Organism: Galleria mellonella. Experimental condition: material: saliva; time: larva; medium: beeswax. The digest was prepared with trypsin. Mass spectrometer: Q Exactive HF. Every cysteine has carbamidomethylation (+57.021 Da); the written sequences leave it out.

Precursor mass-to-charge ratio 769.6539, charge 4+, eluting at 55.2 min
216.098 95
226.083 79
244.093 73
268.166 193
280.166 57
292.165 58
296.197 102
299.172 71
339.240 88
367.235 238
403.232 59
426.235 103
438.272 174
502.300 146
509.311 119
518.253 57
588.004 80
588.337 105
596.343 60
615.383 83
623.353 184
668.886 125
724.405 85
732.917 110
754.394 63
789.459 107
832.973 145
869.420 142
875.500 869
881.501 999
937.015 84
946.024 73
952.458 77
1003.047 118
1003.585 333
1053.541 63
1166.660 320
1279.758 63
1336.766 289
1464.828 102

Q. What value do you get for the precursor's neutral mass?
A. The neutral mass is 3074.586 Da, from (m/z − 1.00728) × 4.

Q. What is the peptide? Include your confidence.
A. APVVAANMDTTNEPSLQGLYKPYIVVER 98%

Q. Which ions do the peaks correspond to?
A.
403.232,y3
502.300,y4
615.383,y5
875.500,y7
1166.660,y9
1336.766,y11
668.886,y11^2
1464.828,y12
732.917,y12^2
789.459,y13^2
832.973,y14^2
881.501,y15^2
588.004,y15^3
946.024,y16^2
1003.047,y17^2
268.166,b3
367.235,b4
438.272,b5
509.311,b6
623.353,b7
754.394,b8
869.420,b9
724.405,y12-NH3^2
937.015,y16-H2O^2
952.458,b10-H2O
339.240,a4
216.098,TN internal
226.083,NE-H2O internal
244.093,NE internal
292.165,YK internal
296.197,PVV internal
299.172,LQG internal
426.235,PSLQ internal
596.343,PSLQGL internal
588.337,y15^3+i

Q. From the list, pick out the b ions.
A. b3, b4, b5, b6, b7, b8 and b9.